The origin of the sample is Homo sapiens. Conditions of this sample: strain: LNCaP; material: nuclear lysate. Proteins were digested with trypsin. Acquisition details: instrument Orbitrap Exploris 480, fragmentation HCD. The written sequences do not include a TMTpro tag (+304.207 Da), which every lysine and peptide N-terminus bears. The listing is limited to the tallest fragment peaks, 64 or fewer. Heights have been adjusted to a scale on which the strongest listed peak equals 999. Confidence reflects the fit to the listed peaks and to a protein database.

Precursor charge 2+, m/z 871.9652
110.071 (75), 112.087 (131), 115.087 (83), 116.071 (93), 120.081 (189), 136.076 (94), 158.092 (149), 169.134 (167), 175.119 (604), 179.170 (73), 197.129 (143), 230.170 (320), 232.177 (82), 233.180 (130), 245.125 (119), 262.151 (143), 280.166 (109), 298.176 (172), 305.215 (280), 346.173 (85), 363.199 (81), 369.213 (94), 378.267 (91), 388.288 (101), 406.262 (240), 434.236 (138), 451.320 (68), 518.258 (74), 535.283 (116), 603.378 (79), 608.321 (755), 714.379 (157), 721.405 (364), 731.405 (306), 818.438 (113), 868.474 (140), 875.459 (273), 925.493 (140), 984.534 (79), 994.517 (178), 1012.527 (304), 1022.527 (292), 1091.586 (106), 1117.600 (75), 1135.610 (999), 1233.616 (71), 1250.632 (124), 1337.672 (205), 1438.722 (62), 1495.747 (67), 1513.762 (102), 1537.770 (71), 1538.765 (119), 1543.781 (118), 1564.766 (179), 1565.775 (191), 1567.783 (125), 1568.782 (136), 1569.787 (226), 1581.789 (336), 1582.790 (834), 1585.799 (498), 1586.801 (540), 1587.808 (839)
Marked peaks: [(175.12, "y(1)"), (262.15, "y(2)"), (363.20, "y(3)"), (434.24, "y(4)"), (535.28, "y(5)"), (731.41, "y(7)"), (818.44, "y(8)"), (875.46, "y(9)"), (1022.53, "y(10)"), (1135.61, "y(11)"), (1250.63, "y(12)"), (1337.67, "y(13)"), (406.26, "b(1)"), (608.32, "b(3)"), (721.41, "b(4)"), (868.47, "b(5)"), (925.49, "b(6)"), (1012.53, "b(7)"), (158.09, "y(1)-NH3"), (245.13, "y(2)-NH3"), (346.17, "y(3)-NH3"), (518.26, "y(5)-NH3"), (714.38, "y(7)-NH3"), (1117.60, "y(11)-H2O"), (1233.62, "y(12)-NH3"), (994.52, "b(7)-H2O"), (378.27, "a(1)"), (984.53, "a(7)"), (169.13, "internal PV-CO"), (197.13, "internal PV"), (280.17, "internal PVT-H2O"), (298.18, "internal PVT"), (369.21, "internal PVTA"), (112.09, "immonium R-NH3"), (120.08, "immonium F"), (305.22, "cleaved tag")]
ID: TSDIFGSPVTATSR, probability 99%
Elemental formula: C69[13C]7H124N18[15N]2O26
Theoretical neutral mass: 1741.9171 Da
Share of listed intensity explained: 57%
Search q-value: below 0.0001
Species: Homo sapiens
Precursor neutral mass: 1741.916 Da